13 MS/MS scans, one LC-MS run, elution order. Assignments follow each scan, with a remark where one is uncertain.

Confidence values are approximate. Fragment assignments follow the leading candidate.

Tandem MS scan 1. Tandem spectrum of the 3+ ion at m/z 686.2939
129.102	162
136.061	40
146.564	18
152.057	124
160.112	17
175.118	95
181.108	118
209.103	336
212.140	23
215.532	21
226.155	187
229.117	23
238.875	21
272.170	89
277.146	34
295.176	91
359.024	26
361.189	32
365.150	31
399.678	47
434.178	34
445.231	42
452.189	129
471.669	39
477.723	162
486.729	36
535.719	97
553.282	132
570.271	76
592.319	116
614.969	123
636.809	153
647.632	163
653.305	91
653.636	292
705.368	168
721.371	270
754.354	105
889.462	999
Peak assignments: y1 (175.118) | y5 (553.282) | y5^2 (277.146) | y7 (721.371) | y7^2 (361.189) | y9 (889.462) | y9^2 (445.231) | y14^2 (754.354) | b2 (209.103) | y12-H3PO4^2 (592.319) | y14-H3PO4^2 (705.368) | b5-H3PO4 (452.189) | b9-H3PO4^2 (471.669) | b10-H3PO4^2 (535.719) | a2 (181.108) | p-H3PO4^3 (653.636) | int(PK) (226.155)
Top hit: HASSS[Phospho]PES[Phospho]PKPAPAPGSHR (confidence 70%); HAS[Phospho]SSPES[Phospho]PKPAPAPGSHR (confidence 15%); HASS[Phospho]SPES[Phospho]PKPAPAPGSHR (confidence 10%)
Too few site-determining ions to place the modification firmly.

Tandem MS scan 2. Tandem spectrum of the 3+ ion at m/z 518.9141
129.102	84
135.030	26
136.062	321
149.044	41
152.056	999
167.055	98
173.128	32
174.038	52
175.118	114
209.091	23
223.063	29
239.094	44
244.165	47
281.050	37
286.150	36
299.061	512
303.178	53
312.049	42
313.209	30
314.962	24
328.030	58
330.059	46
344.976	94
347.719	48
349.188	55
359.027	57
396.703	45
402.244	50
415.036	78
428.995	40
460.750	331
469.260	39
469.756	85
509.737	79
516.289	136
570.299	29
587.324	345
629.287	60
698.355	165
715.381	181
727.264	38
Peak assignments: y1 (175.118) | y2 (303.178) | y3 (402.244) | y4 (516.289) | y5 (587.324) | y6 (715.381) | b6 (727.264) | y2-NH3 (286.150) | y5-NH3 (570.299) | y6-NH3 (698.355) | b6-H3PO4 (629.287)
Top hit: NKS[Phospho]TESLQANVQR (confidence 35%); NKSTES[Phospho]LQANVQR (confidence 30%); NKST[Phospho]ESLQANVQR (confidence 30%)
Too few site-determining ions to place the modification firmly.

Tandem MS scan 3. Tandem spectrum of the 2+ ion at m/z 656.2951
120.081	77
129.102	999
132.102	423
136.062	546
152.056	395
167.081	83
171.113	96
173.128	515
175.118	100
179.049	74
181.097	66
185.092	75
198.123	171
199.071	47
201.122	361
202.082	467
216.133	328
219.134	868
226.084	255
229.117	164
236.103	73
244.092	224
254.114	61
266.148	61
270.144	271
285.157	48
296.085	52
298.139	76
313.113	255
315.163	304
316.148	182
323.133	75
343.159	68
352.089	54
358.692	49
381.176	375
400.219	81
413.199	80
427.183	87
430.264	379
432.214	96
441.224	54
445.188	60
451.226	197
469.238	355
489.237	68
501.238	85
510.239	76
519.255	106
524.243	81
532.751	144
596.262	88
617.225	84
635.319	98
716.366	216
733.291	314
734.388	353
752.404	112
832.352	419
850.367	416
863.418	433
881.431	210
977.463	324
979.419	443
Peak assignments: y1 (132.102) | y2 (219.134) | b2 (216.133) | b4 (400.219) | b8 (850.367) | b9 (979.419) | y2-H2O (201.122) | y3-H2O (315.163) | y3-NH3 (316.148) | y4-NH3 (445.188) | b2-H2O (198.123) | b5-H3PO4 (469.238) | b7-H2O (733.291) | b8-H3PO4 (752.404) | b8-H2O (832.352) | b9-H3PO4 (881.431) | b9-H3PO4^2 (441.224) | int(VEN) (343.159) | int(PSS[Phospho]) (352.089) | int(PSVE) (413.199)
Top hit: KSPSS[Phospho]PSVENSI (confidence 95%)

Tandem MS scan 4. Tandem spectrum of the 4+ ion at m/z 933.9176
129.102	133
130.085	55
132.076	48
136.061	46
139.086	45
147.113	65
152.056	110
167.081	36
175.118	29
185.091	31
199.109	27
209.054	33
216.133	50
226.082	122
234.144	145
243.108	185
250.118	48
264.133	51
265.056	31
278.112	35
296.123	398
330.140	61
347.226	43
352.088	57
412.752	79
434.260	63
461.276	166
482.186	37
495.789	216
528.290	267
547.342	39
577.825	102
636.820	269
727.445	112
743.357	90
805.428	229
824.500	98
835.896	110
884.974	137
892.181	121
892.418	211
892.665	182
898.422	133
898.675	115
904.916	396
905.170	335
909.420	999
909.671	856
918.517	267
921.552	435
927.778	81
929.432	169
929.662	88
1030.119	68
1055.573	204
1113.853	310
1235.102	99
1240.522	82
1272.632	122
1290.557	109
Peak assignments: y1 (147.113) | y2 (234.144) | y3 (347.226) | y4 (434.260) | y5 (547.342) | y7 (805.428) | y8 (918.517) | y9 (1055.573) | y9^2 (528.290) | y10^2 (577.825) | y24^3 (927.778) | y29^3 (1113.853) | b2 (265.056) | y1-H2O (129.102) | y1-NH3 (130.085) | y2-H2O (216.133) | b2-H3PO4 (167.081) | b3-H3PO4 (296.123) | b5-H3PO4 (482.186) | b23-H3PO4^2 (1290.557) | p-H3PO4^4 (909.420) | p-H2O^4 (929.432) | p-NH3^4 (929.662) | p-H3PO4^4+i (909.671)
Top hit: S[Phospho]PEGEQEDRPGLHAYEKEDSDEVHLEELSLSK (confidence 75%); SPEGEQEDRPGLHAYEKEDS[Phospho]DEVHLEELSLSK (confidence 15%)
Too few site-determining ions to place the modification firmly.

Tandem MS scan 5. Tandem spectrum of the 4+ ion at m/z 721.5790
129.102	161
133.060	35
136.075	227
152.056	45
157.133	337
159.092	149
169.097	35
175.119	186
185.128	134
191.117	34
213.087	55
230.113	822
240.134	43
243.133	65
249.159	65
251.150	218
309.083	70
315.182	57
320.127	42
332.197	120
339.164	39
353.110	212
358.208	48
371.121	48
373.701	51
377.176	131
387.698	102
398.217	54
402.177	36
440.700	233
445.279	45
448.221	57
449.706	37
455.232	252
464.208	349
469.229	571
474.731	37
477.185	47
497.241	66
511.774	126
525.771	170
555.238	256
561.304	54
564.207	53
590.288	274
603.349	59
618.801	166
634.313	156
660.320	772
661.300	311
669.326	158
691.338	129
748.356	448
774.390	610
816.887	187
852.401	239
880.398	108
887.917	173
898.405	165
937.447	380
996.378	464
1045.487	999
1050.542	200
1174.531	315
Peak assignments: y1 (175.119) | y3 (377.176) | y4 (464.208) | y6 (634.313) | y7 (691.338) | y8 (748.356) | y11 (1045.487) | y12 (1174.531) | y16^2 (816.887) | y17^2 (852.401) | y18^2 (887.917) | b2 (251.150) | b3 (398.217) | b8 (996.378) | b9^2 (555.238) | b8-H3PO4 (898.405) | b8-H3PO4^2 (449.706) | int(AGSW) (402.177) | imm. W (159.092)
Top hit: HLFS[Phospho]STENLAAGSWKEPAEGGGLSSDR (confidence 45%); HLFSS[Phospho]TENLAAGSWKEPAEGGGLSSDR (confidence 35%); HLFSST[Phospho]ENLAAGSWKEPAEGGGLSSDR (confidence 15%)
Too few site-determining ions to place the modification firmly.

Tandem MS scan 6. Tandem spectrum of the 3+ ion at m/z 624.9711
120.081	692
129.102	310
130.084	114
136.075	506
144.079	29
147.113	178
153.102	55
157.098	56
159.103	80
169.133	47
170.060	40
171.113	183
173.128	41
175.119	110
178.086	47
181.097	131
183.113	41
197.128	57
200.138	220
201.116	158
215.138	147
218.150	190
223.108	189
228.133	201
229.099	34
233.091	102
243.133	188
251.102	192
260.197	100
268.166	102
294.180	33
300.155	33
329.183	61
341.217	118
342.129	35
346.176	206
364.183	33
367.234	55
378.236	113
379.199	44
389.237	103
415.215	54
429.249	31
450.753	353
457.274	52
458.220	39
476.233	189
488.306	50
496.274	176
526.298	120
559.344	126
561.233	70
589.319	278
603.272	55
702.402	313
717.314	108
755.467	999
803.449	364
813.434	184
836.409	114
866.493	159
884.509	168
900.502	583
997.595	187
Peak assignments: y1 (147.113) | y2 (218.150) | y4 (476.233) | y5 (589.319) | y6 (702.402) | y7 (803.449) | y8 (900.502) | y8^2 (450.753) | b4 (429.249) | y1-H2O (129.102) | y1-NH3 (130.084) | y2-H2O (200.138) | y3-H2O (329.183) | y4-H2O (458.220) | int(TFP) (346.176) | imm. F (120.081)
Top hit: VSKNS[Phospho]ETFPTILEEAK (confidence 50%); VSKNSET[Phospho]FPTILEEAK (confidence 45%); VS[Phospho]KNSETFPTILEEAK (confidence 5%)
Too few site-determining ions to place the modification firmly.

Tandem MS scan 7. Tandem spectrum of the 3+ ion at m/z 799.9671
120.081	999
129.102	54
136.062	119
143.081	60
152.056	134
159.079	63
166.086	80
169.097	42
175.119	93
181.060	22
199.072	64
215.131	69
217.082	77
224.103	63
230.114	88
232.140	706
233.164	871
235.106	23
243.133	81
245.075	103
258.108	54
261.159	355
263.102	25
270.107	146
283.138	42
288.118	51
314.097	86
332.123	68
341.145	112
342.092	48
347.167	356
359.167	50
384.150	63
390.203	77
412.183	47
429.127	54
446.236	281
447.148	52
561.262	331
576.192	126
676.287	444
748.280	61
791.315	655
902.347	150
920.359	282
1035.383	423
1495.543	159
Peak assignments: y1 (175.119) | y2 (232.140) | y3 (347.167) | y4 (446.236) | y5 (561.262) | y6 (676.287) | y7 (791.315) | y8 (920.359) | y9 (1035.383) | b2 (261.159) | b3 (390.203) | y8-H2O (902.347) | y13-H3PO4 (1495.543) | y13-H3PO4^2 (748.280) | a2 (233.164) | int(AA) (143.081) | int(ES-H2O) (199.072) | int(ES) (217.082) | int(SAA) (230.114) | int(DF-CO) (235.106) | int(LE) (243.133) | int(DE) (245.075) | int(AAD) (258.108) | int(DF) (263.102) | int(ESA-H2O) (270.107) | int(ESA) (288.118) | imm. F (120.081)
Top hit: FLESAAADFS[Phospho]DEDEDDDVDGR (confidence 95%); FLES[Phospho]AAADFSDEDEDDDVDGR (confidence 5%)
Too few site-determining ions to place the modification firmly.

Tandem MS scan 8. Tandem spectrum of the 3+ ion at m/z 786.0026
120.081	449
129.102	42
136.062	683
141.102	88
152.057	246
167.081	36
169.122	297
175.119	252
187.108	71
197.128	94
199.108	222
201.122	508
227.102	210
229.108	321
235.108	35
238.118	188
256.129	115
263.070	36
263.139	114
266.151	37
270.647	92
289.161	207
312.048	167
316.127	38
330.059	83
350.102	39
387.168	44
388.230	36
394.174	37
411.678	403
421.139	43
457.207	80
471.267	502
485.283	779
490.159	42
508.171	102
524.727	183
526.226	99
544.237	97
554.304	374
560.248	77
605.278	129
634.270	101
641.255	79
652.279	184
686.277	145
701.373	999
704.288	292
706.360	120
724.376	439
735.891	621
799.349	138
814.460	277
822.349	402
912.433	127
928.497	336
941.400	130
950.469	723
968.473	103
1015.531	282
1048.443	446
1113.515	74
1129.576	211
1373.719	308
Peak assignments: y1 (175.119) | y5 (471.267) | y8 (822.349) | y8^2 (411.678) | y10 (1048.443) | y10^2 (524.727) | y11^2 (560.248) | b4 (421.139) | b5 (508.171) | b7 (704.288) | y6-H3PO4^2 (270.647) | y8-H3PO4 (724.376) | y10-H3PO4 (950.469) | b5-H2O (490.159) | b7-H2O (686.277) | b10-H2O (941.400) | int(PAS-H2O) (238.118) | int(PAS) (256.129) | int(M[Oxidation]DS) (350.102) | int(PASM) (387.168) | int(PASMFA) (605.278) | imm. F (120.081)
Top hit: SAM[Oxidation]DSPVPASMFAPEPSS[Phospho]PGAAR (confidence 85%)

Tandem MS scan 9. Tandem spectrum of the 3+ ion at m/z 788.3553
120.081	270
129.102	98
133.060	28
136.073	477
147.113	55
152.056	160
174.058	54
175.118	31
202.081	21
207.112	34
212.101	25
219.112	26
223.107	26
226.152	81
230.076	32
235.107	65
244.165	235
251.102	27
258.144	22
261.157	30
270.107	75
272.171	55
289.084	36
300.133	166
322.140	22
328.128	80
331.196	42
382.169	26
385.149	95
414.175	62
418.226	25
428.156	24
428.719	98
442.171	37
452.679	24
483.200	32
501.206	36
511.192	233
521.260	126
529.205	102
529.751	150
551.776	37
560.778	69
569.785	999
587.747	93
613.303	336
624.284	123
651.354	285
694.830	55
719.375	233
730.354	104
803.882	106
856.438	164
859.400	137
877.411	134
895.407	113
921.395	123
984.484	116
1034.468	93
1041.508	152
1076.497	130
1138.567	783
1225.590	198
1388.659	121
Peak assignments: y1 (147.113) | y2 (244.165) | y3 (331.196) | y4 (418.226) | y7 (719.375) | y8 (856.438) | y8^2 (428.719) | y10 (984.484) | y11 (1041.508) | y11^2 (521.260) | y12 (1138.567) | y12^2 (569.785) | y13 (1225.590) | y13^2 (613.303) | y14 (1388.659) | y14^2 (694.830) | y15^2 (730.354) | y16^2 (803.882) | y1-H2O (129.102) | y2-H2O (226.152) | y12-H2O^2 (560.778) | b9-H3PO4 (877.411) | int(GGS) (202.081) | int(AY-CO) (207.112) | int(PGG) (212.101) | int(FA) (219.112) | int(YS-CO) (223.107) | int(AY) (235.107) | int(YS) (251.102) | int(GSL) (258.144) | int(LF) (261.157) | int(AYS) (322.140) | imm. F (120.081)
Top hit: QS[Phospho]FGGSLFAYSPGGAHGMLSSPK (confidence 55%); QSFGGS[Phospho]LFAYSPGGAHGMLSSPK (confidence 45%)
Too few site-determining ions to place the modification firmly.

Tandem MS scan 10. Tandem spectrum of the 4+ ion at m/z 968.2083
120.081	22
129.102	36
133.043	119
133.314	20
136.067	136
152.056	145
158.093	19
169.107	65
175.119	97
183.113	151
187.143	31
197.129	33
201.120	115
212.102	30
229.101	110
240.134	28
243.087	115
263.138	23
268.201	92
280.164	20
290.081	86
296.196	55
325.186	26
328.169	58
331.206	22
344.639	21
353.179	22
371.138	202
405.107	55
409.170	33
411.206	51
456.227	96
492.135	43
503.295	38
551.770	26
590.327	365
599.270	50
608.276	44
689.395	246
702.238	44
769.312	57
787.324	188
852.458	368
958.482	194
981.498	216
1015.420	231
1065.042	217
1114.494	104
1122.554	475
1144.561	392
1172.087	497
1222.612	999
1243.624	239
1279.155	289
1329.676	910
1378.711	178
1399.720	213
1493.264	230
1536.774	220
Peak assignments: y1 (175.119) | y3 (331.206) | y5 (503.295) | y6 (590.327) | y7 (689.395) | y8 (852.458) | y9 (981.498) | y10 (1144.561) | y11 (1243.624) | y13 (1399.720) | y14 (1536.774) | y17^2 (958.482) | y19^2 (1065.042) | y20^2 (1122.554) | y21^2 (1172.087) | y22^2 (1222.612) | y23^2 (1279.155) | y24^2 (1329.676) | y27^2 (1493.264) | b2 (201.120) | y1-NH3 (158.093) | b2-H2O (183.113) | b3-H2O (296.196) | b4-H2O (456.227) | b7-H3PO4 (787.324) | b9-H3PO4 (1015.420) | b10-H3PO4 (1114.494) | int(PM) (229.101) | int(VY) (263.138) | int(C[Carbamidomethyl]E) (290.081) | int(PMV) (328.169) | int(C[Carbamidomethyl]ED) (405.107) | imm. C(cam) (133.043)
Top hit: LSLC[Carbamidomethyl]EDS[Phospho]PMVTLTVDNVHLEHGVVYEYVSTAGVR (confidence 50%); LS[Phospho]LC[Carbamidomethyl]EDSPMVTLTVDNVHLEHGVVYEYVSTAGVR (confidence 45%)
Too few site-determining ions to place the modification firmly.

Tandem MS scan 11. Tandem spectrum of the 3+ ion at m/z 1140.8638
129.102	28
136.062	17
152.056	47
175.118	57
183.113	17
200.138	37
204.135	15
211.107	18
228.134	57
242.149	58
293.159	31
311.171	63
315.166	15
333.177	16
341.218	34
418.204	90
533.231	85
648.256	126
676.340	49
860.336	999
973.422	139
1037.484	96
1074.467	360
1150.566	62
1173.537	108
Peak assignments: y1 (175.118) | y3 (418.204) | y4 (533.231) | y5 (648.256) | y7 (860.336) | y8 (973.422) | y9 (1074.467) | y10 (1173.537) | b2 (228.134) | b3 (315.166) | b2-NH3 (211.107) | a2 (200.138) | int(IQ) (242.149) | int(PNV) (311.171) | int(LNI) (341.218)
Top hit: INSS[Phospho]PNVNTTASGVEDLNIIQVTIPDDDNER (confidence 70%); INSSPNVNTTAS[Phospho]GVEDLNIIQVTIPDDDNER (confidence 10%); INSSPNVNT[Phospho]TASGVEDLNIIQVTIPDDDNER (confidence 5%); INSSPNVNTT[Phospho]ASGVEDLNIIQVTIPDDDNER (confidence 5%)
Too few site-determining ions to place the modification firmly.

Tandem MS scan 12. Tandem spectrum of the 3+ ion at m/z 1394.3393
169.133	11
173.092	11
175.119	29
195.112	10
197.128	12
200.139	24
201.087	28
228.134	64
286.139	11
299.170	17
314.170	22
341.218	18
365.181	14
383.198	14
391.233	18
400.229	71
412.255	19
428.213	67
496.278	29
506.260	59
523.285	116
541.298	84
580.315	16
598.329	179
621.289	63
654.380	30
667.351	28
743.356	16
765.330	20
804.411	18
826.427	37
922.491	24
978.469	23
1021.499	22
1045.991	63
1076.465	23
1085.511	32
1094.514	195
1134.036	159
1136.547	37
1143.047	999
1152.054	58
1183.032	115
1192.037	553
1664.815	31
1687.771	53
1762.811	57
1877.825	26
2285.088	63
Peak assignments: y1 (175.119) | y3 (400.229) | y5 (598.329) | y6 (765.330) | y16 (1877.825) | y21^2 (1192.037) | b2 (201.087) | b3 (314.170) | b4 (428.213) | b5 (541.298) | b6 (654.380) | b8 (826.427) | y3-NH3 (383.198) | y5-H2O (580.315) | y6-H3PO4 (667.351) | y7-H3PO4 (804.411) | y9-H3PO4 (978.469) | y11-H3PO4 (1136.547) | y15-H3PO4 (1664.815) | y19-H3PO4^2 (1045.991) | y20-H3PO4^2 (1094.514) | y21-H3PO4 (2285.088) | y21-H3PO4^2 (1143.047) | y21-H2O^2 (1183.032) | b5-H2O (523.285) | b9-NH3 (922.491) | a2 (173.092) | int(PV-CO) (169.133) | int(PP) (195.112) | int(PV) (197.128) | int(LN-CO) (200.139) | int(LN) (228.134) | int(IGD) (286.139) | int(ALN) (299.170) | int(LNI) (341.218) | int(PVPP) (391.233) | int(ALNI) (412.255) | int(PPPVD) (506.260) | int(PPPVDD) (621.289)
Top hit: EALNIIGDISTSTVSTPVPPPVDDTWLQSASSHS[Phospho]PTPQR (confidence 85%)

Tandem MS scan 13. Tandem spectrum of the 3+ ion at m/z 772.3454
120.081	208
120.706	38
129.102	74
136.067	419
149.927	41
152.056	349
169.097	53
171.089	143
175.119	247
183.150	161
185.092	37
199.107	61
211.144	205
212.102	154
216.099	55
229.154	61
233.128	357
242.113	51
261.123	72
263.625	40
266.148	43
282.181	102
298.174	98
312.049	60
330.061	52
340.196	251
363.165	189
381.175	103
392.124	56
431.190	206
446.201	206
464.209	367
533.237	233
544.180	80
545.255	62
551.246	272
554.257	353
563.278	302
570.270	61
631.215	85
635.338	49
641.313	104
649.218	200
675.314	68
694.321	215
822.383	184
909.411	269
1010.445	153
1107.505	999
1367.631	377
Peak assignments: y1 (175.119) | y4 (464.209) | y5 (563.278) | y6 (694.321) | y7 (822.383) | y8 (909.411) | y9 (1010.445) | y10 (1107.505) | y10^2 (554.257) | y12 (1367.631) | b3 (392.124) | y4-H2O (446.201) | y10-H2O^2 (545.255) | y12-H2O^2 (675.314) | b4-H3PO4 (381.175) | b6-H2O (649.218) | int(AP) (169.097) | int(PL-CO) (183.150) | int(SP) (185.092) | int(PT) (199.107) | int(PL) (211.144) | int(SQ) (216.099) | int(PY-CO) (233.128) | int(PY) (261.123) | int(PLA) (282.181) | int(SPL) (298.174)
Top hit: [Gln->pyro-Glu]-QLS[Phospho]STSPLAPYPTSQMVSSDR (confidence 40%); [Gln->pyro-Glu]-QLSSTS[Phospho]PLAPYPTSQMVSSDR (confidence 35%); [Gln->pyro-Glu]-QLSS[Phospho]TSPLAPYPTSQMVSSDR (confidence 20%)
Too few site-determining ions to place the modification firmly.

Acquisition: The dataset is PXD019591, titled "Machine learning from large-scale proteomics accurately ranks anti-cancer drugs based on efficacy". Species of origin: Homo sapiens. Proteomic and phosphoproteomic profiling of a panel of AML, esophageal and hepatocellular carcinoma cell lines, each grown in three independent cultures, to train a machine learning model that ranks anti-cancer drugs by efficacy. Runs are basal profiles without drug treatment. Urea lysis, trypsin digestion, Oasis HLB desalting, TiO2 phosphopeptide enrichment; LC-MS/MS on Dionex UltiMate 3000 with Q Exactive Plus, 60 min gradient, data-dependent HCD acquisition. Conditions of this sample: material: cancer cell line. Proteolysis: trypsin. Instrument of acquisition: Q Exactive Plus.